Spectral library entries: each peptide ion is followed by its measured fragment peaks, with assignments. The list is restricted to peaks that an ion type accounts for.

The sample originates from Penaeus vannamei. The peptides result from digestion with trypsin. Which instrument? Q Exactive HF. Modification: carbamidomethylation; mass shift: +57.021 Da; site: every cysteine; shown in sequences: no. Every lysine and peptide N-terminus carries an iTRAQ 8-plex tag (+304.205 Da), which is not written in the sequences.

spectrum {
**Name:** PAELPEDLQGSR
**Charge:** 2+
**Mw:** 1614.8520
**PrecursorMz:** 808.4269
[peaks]
> 158.092 ... 15 y1-NH3
> 175.119 ... 69 y1
> 473.299 ... 13 b2
> 560.315 ... 100 y5
> 602.342 ... 26 b3
> 675.344 ... 17 y6
> 715.424 ... 17 b4
> 901.437 ... 72 y8
> 1014.516 ... 29 y9
> 1125.556 ... 30 y10-H2O
> 1143.556 ... 21 y10
}
Conf.: almost certain, 99%